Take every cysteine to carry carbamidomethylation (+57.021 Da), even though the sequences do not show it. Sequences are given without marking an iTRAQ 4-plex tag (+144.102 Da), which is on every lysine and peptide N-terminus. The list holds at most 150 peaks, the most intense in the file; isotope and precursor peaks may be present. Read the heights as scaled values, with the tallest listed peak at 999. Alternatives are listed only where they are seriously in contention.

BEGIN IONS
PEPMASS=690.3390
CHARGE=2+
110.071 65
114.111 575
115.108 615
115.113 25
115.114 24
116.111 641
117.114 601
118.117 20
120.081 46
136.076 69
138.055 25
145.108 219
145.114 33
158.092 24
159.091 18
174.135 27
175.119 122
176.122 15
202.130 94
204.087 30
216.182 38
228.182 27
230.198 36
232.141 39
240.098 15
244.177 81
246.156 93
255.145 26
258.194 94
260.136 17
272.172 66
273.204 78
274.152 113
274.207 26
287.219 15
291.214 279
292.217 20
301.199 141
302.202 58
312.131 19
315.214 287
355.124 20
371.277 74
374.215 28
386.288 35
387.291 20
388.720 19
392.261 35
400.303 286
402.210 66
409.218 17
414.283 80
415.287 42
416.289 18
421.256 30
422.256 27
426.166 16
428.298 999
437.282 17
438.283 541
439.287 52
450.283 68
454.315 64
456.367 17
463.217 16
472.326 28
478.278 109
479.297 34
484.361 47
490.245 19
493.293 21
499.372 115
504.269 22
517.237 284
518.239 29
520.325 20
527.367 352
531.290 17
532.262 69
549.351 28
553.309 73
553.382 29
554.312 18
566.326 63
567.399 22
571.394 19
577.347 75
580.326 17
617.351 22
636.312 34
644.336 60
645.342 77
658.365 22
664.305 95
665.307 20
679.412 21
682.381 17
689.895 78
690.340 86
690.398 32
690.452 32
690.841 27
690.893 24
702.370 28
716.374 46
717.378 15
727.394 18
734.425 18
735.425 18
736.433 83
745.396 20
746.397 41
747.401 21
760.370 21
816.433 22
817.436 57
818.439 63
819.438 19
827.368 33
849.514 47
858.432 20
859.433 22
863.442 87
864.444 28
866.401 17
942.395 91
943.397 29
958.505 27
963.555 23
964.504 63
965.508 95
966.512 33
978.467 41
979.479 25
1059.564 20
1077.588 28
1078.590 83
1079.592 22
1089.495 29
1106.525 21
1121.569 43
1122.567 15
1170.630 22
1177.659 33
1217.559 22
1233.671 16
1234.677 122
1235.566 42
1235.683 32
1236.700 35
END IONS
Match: EQDFYDFK, probability 99%
Chemical formula: C59[13C]6H90N12[15N]2O19
Precursor mass error: -1.0 ppm
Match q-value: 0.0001
Source protein: Glutathione peroxidase 7 (Gpx7, Q99LJ6)
Neutral mass: 1378.663 Da
Specificity: one end was not made by the enzyme
Residues whose order the peaks leave open: none
Fragment assignments:
116.11  reporter
115.11  reporter
117.11  reporter
114.11  reporter
438.28  y2+
517.24  b3+
291.21  y1+
145.11  whole tag
274.15  b1+
664.31  b4+
246.16  a1+
942.40  b6+
863.44  y5+
690.34  precursor++
273.20  y1-H2O+
553.31  y3+
136.08  immonium Y
402.21  b2+
439.29  y2+ isotope
716.37  y4+
120.08  immonium F
978.47  y6+
636.31  a4+
827.37  b5+
421.26  y2-NH3+
943.40  b6+ isotope
1089.50  y7-NH3+
518.24  b3+ isotope
374.22  a2+
864.44  y5+ isotope
690.84  precursor++ isotope
274.21  y1-H2O+ isotope
115.11  reporter
979.48  y6+ isotope
115.11  reporter
1106.53  y7+
292.22  y1+ isotope
665.31  b4+ isotope
118.12  reporter isotope
554.31  y3+ isotope
426.17  internal DFY
717.38  y4+ isotope

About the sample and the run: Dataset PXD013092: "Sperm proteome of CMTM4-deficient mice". The sample was sourced from Mus musculus. Conditions of this sample: material: sperm; itraq mix: Cmtm4 knockout and wild type. The digest was prepared with trypsin. Spectra from Q Exactive.